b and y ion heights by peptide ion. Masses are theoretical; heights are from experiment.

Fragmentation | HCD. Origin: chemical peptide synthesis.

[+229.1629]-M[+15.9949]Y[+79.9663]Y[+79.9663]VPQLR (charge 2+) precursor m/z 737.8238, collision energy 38
175.119	100	y1
288.203	60	y2
416.262	5	y3
513.314	74	y4
612.383	7	y5
620.235	4	b2
855.412	6	y6
863.265	11	b3
962.333	22	b4
1098.442	12	y7
1300.529	4	b7

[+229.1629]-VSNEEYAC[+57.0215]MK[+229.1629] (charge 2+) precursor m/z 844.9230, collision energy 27
329.239	100	b1
376.276	72	y1
416.271	33	b2
507.316	31	y2
530.314	16	b3
659.356	44	b4
667.347	41	y3
738.384	42	y4
788.399	59	b5
901.447	47	y5
951.462	27	b6
1022.499	24	b7
1030.490	34	y6
1159.532	20	y7
1182.530	10	b8
1273.575	17	y8
1313.570	11	b9
1360.607	60	y9

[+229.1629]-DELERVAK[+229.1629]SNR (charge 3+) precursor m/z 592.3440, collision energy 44
175.119	100	y1
289.162	9	y2
345.197	73	b1
376.194	16	y3
402.748	4	y5++
436.737	16	b5++
452.282	10	y6++
474.240	74	b2
486.272	3	b6++
530.333	10	y7++
587.324	51	b3
651.396	9	y9++
700.419	3	b8++
715.917	17	y10++
716.366	31	b4
743.935	4	b9++
804.489	7	y5
872.468	3	b5
903.557	10	y6
1042.573	6	b7

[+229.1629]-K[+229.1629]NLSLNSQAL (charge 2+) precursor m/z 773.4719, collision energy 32
132.102	6	y1
203.139	4	y2
331.198	2	y3
507.839	24	b5++
564.861	61	b6++
587.428	9	b1
608.377	61	b7++
672.406	100	b8++
701.471	8	b2
707.925	47	b9++
814.555	7	b3
901.587	11	b4
1014.671	8	b5
1128.714	13	b6
1215.746	6	b7
1343.805	2	b8

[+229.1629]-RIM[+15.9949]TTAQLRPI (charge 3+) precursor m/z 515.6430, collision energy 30
193.639	8	b1++
229.155	100	y2
323.699	8	b3++
349.221	5	y6++
374.223	8	b4++
385.256	8	y3
386.271	3	b1
424.747	13	b5++
460.265	21	b6++
524.295	47	b7++
580.837	21	b8++
626.398	34	y5
658.887	11	b9++
697.436	42	y6
798.483	26	y7
899.531	8	y8

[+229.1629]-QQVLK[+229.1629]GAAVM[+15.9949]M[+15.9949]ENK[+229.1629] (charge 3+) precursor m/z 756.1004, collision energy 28
358.229	32	b1
376.276	19	y1
457.220	13	y5++
486.287	16	b2
490.319	32	y2
506.754	3	y6++
528.352	42	b5++
556.863	13	b6++
585.356	16	b3
592.382	55	b7++
619.361	19	y3
627.900	87	b8++
677.435	100	b9++
698.440	13	b4
750.952	26	b10++
766.397	13	y4
784.931	6	y10++
824.470	6	b11++
841.473	10	y11++
888.991	10	b12++
913.432	10	y5
946.013	3	b13++
955.036	10	y13++
1012.500	3	y6

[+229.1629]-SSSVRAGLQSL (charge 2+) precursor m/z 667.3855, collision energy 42
132.102	48	y1
219.134	46	y2
317.202	52	b1
347.193	17	y3
373.722	57	b5++
404.234	30	b2
409.240	7	b6++
422.256	2	y8++
437.751	24	b7++
491.266	100	b3
494.293	20	b8++
509.288	9	y10++
558.322	59	b9++
588.335	28	y6
590.335	74	b4
601.838	41	b10++
744.436	11	y7
746.436	2	b5
843.505	13	y8
874.494	7	b7
930.537	17	y9
987.578	9	b8
1017.569	39	y10
1115.637	4	b9

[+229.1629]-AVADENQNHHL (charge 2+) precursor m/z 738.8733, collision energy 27
269.161	44	y2
301.207	6	b1
400.276	4	b2
406.220	13	y3
471.313	4	b3
586.340	17	b4
604.797	33	b9++
673.326	100	b10++
715.382	7	b5
891.407	10	y7
957.484	7	b7
1006.434	3	y8
1071.527	13	b8
1077.471	4	y9
1208.586	25	b9

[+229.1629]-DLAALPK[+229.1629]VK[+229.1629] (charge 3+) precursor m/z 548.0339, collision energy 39
345.197	63	b1
376.276	43	y1
416.805	3	y3++
458.281	28	b2
465.331	100	y4++
475.344	22	y2
521.873	22	y5++
529.318	47	b3
557.392	19	y6++
584.379	28	b7++
592.910	21	y7++
600.355	88	b4
633.913	12	b8++
649.452	32	y8++
713.440	57	b5
832.602	6	y3
929.655	38	y4
1042.739	3	y5
1113.776	2	y6